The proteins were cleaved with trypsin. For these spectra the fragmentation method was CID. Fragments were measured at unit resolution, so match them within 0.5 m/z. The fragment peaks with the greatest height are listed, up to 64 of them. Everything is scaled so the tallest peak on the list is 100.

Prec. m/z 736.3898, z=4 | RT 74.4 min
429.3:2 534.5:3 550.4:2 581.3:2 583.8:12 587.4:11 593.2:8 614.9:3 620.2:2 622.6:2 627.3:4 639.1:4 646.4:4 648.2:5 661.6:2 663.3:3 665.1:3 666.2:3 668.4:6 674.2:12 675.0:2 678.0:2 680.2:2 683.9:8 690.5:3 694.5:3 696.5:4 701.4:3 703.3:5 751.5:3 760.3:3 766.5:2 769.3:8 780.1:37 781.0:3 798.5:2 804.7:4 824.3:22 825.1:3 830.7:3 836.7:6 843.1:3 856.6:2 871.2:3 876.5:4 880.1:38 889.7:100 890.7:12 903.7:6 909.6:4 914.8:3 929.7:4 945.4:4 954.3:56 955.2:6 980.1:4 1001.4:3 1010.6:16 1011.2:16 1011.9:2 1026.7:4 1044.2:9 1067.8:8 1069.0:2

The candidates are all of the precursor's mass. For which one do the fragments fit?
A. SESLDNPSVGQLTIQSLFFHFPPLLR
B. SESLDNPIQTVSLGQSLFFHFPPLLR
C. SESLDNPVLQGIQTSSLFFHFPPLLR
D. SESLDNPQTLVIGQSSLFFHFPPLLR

Option B: SESLDNPIQTVSLGQSLFFHFPPLLR.

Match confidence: 0.99
Peak identities:
587.4 → y9 2+ or y15 3+
780.1 → y13 2+
880.1 → y15 2+
1026.7 → y8
1044.2 → y18 2+